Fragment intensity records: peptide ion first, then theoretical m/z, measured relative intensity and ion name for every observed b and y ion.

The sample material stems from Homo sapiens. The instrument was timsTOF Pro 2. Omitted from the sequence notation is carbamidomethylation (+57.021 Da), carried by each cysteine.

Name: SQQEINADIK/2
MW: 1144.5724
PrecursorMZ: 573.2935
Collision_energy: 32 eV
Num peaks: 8
260.20 71 y2
446.26 75 y4
473.20 67 b4
560.30 54 y5
673.39 61 y6
771.36 22 b7
802.43 49 y7
930.49 100 y8

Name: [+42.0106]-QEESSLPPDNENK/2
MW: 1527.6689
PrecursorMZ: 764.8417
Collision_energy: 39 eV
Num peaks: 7
390.20 42 y3
504.24 79 y4
716.31 39 b6
813.36 29 b7
813.37 100 y7
1100.52 28 y10
1139.49 64 b10

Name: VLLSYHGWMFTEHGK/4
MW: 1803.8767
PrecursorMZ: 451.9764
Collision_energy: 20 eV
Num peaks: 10
413.28 66 b4
470.24 100 y4
571.28 49 y5
615.28 71 y10++
696.81 57 y11++
718.35 80 y6
740.33 90 y12++
796.87 48 y13++
849.39 33 y7
1092.49 62 y9

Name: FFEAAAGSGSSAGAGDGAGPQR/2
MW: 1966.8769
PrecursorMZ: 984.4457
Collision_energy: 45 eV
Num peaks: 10
400.23 25 y3
457.25 78 y4
528.29 73 y5
566.26 68 b5
585.31 100 y6
694.32 38 b7
781.35 54 b8
885.42 65 y10
925.41 23 b10
1402.63 31 y17

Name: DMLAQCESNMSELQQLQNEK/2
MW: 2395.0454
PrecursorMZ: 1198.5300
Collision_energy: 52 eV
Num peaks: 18
360.16 29 b3
390.20 100 y3
431.20 74 b4
518.26 59 y4
559.25 52 b5
631.34 75 y5
719.29 34 b6
759.40 55 y6
848.33 27 b7
887.46 45 y7
1000.54 73 y8
1180.44 47 b10
1216.62 49 y10
1267.48 62 b11
1347.66 43 y11
1396.52 36 b12
1548.73 62 y13
1637.66 30 b14

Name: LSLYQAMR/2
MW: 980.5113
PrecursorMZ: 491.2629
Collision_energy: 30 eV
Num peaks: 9
201.12 13 b2
306.16 14 y2
377.20 16 y3
477.27 10 b4
505.26 39 y4
605.33 11 b5
668.32 100 y5
781.40 52 y6
868.43 48 y7

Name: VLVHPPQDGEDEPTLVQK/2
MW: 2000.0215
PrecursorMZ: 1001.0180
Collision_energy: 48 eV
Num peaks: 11
312.23 41 b3
374.24 57 y3
449.29 100 b4
487.32 38 y4
685.42 36 y6
771.45 38 b7
814.47 34 y7
886.48 80 b8
1115.56 41 y10
1316.61 63 b12
1552.75 25 y14

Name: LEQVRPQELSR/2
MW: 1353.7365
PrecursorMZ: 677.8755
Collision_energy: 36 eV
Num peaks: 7
371.19 56 b3
504.28 64 y4
626.36 35 b5
729.39 100 y6
851.47 41 b7
980.52 83 b8
1093.60 28 b9

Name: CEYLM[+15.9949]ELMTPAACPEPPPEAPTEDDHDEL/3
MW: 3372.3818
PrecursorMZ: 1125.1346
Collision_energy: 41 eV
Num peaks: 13
453.14 77 b3
513.23 88 y4
628.26 69 y5
781.34 6 y14++
842.31 49 b6
894.38 32 y16++
955.39 79 b7
1045.44 15 y19++
1086.43 100 b8
1141.46 53 y10
1144.49 56 y21++
1426.61 66 b12
1586.64 51 b13